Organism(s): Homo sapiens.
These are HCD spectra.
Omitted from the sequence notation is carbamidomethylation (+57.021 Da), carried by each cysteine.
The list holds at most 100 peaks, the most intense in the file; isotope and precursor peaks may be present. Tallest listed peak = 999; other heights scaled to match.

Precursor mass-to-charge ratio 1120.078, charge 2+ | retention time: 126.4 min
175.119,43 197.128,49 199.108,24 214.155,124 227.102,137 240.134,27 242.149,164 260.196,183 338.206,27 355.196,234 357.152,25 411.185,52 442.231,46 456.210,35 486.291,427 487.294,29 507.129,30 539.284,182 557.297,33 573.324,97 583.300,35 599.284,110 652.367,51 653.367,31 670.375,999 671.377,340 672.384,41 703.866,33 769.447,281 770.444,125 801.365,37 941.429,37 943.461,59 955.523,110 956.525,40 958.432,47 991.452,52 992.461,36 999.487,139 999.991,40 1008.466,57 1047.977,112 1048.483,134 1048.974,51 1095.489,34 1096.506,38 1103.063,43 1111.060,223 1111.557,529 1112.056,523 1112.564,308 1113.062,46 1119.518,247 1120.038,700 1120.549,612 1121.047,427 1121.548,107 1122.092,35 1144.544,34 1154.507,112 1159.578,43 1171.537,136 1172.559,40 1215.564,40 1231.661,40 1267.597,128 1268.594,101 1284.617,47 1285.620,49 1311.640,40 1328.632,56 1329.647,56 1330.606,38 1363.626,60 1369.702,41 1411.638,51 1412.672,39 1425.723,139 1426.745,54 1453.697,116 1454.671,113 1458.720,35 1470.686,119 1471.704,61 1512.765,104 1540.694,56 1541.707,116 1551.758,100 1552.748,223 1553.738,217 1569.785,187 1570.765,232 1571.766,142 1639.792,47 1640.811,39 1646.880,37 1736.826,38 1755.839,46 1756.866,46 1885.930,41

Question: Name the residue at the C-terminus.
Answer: L/I, leucine or isoleucine.

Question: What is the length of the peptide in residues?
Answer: 19 residues long.

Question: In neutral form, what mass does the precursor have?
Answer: 2238.141 Da, calculated as (m/z − 1.00728) × 2.

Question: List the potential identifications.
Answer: QIIEDQSGHYIWVPSPEKL
How sure: 99%
Close rivals: none in contention

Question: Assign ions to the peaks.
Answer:
mz,ion
670.38,y6
1111.56,parent-17^2
1112.06,parent-17^2+i
486.29,y4
671.38,y6+i
1112.56,parent-17^2+2i
769.45,y7
355.20,internal-PEK
1552.75,b13-17
1111.06,parent-18^2
1569.79,b13
260.20,y2
539.28,internal-PSPEK
242.15,b2
1425.72,y12
999.49,y17^2
227.10,internal-PE
1171.54,b10
1267.60,b11-17
770.44,y7+i
214.16,a2
1470.69,b12
1453.70,b12-17
1154.51,b10-17
955.52,y8
1512.77,y13
1268.59,b11-17+i
1551.76,b13-18
573.32,y5
1008.47,b9
991.45,b9-17
411.19,internal-PSPE
652.37,y6-18
197.13,internal-VP
1285.62,b11+i
1284.62,b11
1113.06,parent-17^2+3i
1755.84,y15
442.23,internal-SPEK
672.38,y6+2i
1231.66,y10
999.99,y17^2+i
956.53,y8+i
1736.83,b15-17
992.46,b9-17+i
653.37,y6-18+i
487.29,y4+i
338.21,b3-17
199.11,internal-PE-28

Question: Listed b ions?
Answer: b2, b9, b10, b11, b12 and b13.

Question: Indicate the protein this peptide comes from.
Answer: Disks large homolog 3 (DLG3, Q92796), residues 799 to 817.

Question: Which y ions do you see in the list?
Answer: y2, y4, y5, y6, y7, y8, y10, y12, y13, y15 and y17.

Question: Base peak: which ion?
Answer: mz=670.375; ion=y6; description=the last 6 residues (PSPEKL), charge 1+